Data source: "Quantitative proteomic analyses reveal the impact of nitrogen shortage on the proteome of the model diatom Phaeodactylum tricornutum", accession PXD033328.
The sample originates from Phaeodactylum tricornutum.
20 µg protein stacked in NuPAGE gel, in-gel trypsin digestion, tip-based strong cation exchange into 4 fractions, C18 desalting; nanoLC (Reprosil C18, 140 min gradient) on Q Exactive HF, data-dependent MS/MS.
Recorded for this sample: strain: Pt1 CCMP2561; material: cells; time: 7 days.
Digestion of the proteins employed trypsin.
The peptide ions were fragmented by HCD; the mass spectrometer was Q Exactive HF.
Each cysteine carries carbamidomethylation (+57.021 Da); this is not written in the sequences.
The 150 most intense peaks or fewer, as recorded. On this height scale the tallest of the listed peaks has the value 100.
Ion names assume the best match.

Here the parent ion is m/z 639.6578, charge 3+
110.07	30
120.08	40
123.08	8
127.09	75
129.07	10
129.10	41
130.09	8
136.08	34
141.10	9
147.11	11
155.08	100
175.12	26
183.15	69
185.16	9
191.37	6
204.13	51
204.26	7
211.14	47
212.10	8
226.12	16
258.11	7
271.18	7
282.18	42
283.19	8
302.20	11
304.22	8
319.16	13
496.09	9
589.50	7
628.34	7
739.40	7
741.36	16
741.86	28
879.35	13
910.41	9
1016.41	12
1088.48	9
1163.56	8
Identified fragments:
147.11: y1+
204.13: y2+
319.16: y3+
879.35: y8+
1016.41: y9+
741.36: y14++
155.08: b2+
226.12: b3+
129.10: y1-H2O+
130.09: y1-NH3+
127.09: a2+
183.15: int. PL-CO
211.14: int. PL
282.18: int. APL
110.07: imm. H
283.19: int. APL 13C
741.86: y14++ 13C
Sequence: GPAPLPLALAHCDVGEDGK
Confidence: 0.90
Elemental formula: C83H133N23O27S; Mass error: +2.8 ppm; Explained intensity: 70%; Protein: plastoquinol--plastocyanin reductase (PHATR_13358, B5Y3C9); Precursor neutral mass: 1915.952 Da